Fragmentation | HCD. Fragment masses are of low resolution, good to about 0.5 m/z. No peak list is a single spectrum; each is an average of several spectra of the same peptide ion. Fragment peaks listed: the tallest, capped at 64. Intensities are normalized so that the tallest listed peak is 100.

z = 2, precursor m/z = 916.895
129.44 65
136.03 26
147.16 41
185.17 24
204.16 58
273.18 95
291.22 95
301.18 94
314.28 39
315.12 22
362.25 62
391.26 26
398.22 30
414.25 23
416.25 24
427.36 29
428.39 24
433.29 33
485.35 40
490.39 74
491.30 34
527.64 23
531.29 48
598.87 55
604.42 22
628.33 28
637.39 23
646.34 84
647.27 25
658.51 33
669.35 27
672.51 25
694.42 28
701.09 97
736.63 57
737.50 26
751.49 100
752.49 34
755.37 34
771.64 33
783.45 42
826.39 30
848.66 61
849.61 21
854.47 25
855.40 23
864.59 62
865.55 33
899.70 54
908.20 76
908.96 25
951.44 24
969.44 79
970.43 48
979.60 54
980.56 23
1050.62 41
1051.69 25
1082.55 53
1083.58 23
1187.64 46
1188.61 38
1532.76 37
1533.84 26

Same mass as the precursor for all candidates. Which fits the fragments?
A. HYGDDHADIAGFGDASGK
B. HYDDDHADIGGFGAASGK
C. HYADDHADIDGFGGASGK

(B)
Matched b and y ions by option: 9 for A, 28 for B and 11 for C.

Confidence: 99%
Matched peaks: y1 = 147.16, y2 = 204.16, y3 = 291.22, y4 = 362.25, y5 = 433.29, y6 = 490.39, y7 = 637.39, y8 = 694.42, y9 = 751.49, y10 = 864.59, y11 = 979.60, y12 = 1050.62, y13 = 1187.64, y16 = 1532.76, y17++ = 848.66, b2 = 301.18, b3 = 416.25, b4 = 531.29, b5 = 646.34, b6 = 783.45, b7 = 854.47, b8 = 969.44, b9 = 1082.55, b11++ = 598.87, b12++ = 672.51, b14++ = 736.63, b3-H2O = 398.22, b5-H2O = 628.33, b8-H2O = 951.44, a2 = 273.18, a6 = 755.37, a7 = 826.39, precursor-H2O++ = 908.20, immonium Y = 136.03, b5 iso1 = 647.27, y9 iso1 = 752.49, y10 iso1 = 865.55, b8 iso1 = 970.43, y11 iso1 = 980.56, y12 iso1 = 1051.69, b9 iso1 = 1083.58, y13 iso1 = 1188.61, y16 iso1 = 1533.84